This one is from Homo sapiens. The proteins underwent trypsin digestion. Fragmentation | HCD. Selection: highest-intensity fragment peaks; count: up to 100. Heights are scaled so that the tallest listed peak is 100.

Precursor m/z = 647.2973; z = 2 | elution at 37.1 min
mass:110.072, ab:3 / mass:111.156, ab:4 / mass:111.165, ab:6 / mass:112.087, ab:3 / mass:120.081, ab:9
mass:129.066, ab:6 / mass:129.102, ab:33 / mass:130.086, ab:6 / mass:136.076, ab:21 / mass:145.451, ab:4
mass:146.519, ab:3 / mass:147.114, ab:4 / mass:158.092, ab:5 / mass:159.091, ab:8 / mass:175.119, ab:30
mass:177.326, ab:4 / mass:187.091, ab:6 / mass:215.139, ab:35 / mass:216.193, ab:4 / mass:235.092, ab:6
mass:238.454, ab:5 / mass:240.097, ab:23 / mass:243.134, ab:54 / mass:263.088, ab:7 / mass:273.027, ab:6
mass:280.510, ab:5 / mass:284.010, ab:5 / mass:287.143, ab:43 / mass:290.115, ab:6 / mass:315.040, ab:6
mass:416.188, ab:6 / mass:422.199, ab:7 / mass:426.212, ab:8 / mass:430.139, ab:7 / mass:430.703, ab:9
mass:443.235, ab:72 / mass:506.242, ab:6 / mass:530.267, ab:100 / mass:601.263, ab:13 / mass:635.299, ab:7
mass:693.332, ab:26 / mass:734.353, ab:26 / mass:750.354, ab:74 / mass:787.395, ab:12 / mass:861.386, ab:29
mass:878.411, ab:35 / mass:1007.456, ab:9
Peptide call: [+42.0106]-MLEQGYSPNGR, probability 99%
Mods: acetylation on the N-terminus | Formula: C54H84N16O19S | Matched intensity: 71% | Bond coverage: 7 of 10 | From protein: Ankyrin repeat and SOCS box protein 7 (ASB7, Q9H672) | Protein positions: 33-43 | Measured neutral mass: 1292.580 Da
Peak labels:
mz,ion
112.09,imm R-NH3
136.08,imm Y
158.09,y1-NH3
175.12,y1
215.14,internal LE-CO
243.13,internal LE
287.14,b2
416.19,b3
426.21,y4-NH3
430.70,y8-H2O 2+
443.24,y4
530.27,y5
601.26,b5
693.33,y6
750.35,y7
861.39,y8-NH3
878.41,y8
1007.46,y9